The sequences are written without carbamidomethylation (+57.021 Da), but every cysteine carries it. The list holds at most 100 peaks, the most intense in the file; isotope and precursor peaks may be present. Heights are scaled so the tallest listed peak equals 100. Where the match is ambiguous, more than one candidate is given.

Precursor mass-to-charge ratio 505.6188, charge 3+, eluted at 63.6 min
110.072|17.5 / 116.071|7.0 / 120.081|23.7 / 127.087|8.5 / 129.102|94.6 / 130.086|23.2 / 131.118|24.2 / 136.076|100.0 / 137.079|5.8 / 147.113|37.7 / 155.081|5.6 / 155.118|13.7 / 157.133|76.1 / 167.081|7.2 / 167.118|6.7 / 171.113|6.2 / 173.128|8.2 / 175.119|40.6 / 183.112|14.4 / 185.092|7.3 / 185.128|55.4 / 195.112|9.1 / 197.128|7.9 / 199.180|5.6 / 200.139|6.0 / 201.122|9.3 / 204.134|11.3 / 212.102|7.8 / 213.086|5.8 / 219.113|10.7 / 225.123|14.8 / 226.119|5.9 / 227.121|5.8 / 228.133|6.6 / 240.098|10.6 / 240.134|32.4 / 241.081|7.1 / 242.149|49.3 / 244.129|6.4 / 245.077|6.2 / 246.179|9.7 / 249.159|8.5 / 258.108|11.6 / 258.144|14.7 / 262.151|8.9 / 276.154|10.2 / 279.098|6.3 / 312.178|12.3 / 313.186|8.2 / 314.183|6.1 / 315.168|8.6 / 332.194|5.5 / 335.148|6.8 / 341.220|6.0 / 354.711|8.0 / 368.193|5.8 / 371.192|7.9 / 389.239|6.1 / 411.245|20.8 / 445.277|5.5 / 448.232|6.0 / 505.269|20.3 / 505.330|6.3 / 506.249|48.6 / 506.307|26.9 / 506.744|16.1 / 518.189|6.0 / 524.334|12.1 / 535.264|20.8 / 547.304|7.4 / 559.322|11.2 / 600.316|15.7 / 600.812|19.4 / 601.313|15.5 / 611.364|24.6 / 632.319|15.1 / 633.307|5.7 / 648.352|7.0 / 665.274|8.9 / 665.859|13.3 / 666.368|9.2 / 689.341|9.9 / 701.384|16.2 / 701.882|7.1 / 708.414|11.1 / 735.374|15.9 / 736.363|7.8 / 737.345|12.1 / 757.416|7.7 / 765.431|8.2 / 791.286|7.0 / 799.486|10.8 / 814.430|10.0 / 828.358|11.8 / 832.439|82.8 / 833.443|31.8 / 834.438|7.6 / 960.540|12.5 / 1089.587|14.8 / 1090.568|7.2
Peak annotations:
ion	m/z
y1 +K	147.113
y2 +E	276.154
y3 +L	389.239
y5 +GT	547.304
y6 +T	648.352
y7 +S	735.374
y7 2+	368.193
y8 +P	832.439
y9 +K	960.540
y10 +E	1089.587
y12 2+ +LQ	665.859
y13 2+ +A	701.384
b2 +LA	185.128
y1-H2O	129.102
y1-NH3	130.086
y2-H2O	258.144
y8-H2O	814.430
y11-H2O 2+	600.316
y11-NH3 2+	600.812
b2-H2O	167.118
a2	157.133
int. ALQ	313.186
int. LQE	371.192
y11-NH3 2+ isotope	601.313
y13 2+ isotope	701.882
y8 isotope	833.443
Assignment: LALQEKPSTGTLEK
Match confidence: secure
Modified residues: none
Theoretical neutral mass: 1513.8352 Da
Precursor error: -0.4 ppm
Share of listed intensity explained: 39%
Backbone bonds with an ion: 11 of 13
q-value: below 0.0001
Neutral mass: 1513.835 Da
Order not shown by the fragments: L3-Q4, G10-T11

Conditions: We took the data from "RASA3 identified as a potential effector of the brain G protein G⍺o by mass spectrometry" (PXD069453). Sample organism: Mus musculus. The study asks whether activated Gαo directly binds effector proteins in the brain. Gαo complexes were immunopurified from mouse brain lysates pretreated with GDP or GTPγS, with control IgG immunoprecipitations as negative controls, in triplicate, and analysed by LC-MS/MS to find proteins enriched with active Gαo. Sample conditions: material: whole brain lysate immunoprecipitate; treatment: anti-Gαo IP, GDP; dose: 100 µM nucleotide; extract: gel plug in-gel tryptic digest. The proteins had been digested by trypsin. Instrument: Q Exactive Plus.